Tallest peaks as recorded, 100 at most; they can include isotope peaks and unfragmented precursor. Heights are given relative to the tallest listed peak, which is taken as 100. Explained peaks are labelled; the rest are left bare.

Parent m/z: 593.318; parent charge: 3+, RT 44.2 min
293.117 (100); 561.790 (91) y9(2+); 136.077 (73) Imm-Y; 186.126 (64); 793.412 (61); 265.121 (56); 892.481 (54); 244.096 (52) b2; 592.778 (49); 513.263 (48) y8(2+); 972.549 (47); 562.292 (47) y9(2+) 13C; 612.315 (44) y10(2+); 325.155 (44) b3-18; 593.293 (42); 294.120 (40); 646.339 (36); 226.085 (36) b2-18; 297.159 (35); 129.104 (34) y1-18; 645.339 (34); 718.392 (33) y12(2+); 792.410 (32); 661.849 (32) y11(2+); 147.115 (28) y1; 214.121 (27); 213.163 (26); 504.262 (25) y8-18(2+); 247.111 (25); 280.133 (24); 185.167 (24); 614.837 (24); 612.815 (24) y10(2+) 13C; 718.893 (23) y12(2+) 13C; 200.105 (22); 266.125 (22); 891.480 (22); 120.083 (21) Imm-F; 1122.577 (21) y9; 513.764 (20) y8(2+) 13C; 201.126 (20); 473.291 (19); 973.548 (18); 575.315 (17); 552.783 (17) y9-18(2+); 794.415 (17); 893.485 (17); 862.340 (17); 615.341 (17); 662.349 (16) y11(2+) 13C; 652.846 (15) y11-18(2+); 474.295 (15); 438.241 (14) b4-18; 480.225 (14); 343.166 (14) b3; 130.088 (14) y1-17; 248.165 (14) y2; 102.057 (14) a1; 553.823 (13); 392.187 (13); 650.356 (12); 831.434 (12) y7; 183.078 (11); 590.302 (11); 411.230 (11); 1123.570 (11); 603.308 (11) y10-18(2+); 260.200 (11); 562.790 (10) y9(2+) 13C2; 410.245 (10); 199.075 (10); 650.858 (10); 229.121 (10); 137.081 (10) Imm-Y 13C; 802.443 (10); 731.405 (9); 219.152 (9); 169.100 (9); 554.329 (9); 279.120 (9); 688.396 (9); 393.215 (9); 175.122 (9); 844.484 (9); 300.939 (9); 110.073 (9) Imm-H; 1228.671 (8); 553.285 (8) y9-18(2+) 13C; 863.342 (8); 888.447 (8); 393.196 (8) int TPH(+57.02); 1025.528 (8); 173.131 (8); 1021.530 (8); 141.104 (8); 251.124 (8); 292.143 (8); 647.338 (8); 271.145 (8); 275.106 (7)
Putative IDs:
* ENVLVTPH(+57.02)TAFYTTK - fair, 65%
* something unlisted - speculative, 35%
Precursor neutral mass: 1776.932 Da

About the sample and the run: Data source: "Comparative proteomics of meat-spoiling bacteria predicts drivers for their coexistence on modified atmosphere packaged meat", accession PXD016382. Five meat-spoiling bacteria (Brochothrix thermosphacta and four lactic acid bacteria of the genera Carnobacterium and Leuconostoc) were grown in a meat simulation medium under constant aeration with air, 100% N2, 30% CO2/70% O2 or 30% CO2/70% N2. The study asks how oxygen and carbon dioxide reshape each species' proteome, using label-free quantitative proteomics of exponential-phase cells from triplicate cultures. Sample conditions: material: bacterial cells; medium: meat simulation medium; time: exponential growth phase. Proteins were cut into peptides with trypsin. Data were collected with HCD fragmentation on Q Exactive HF-X.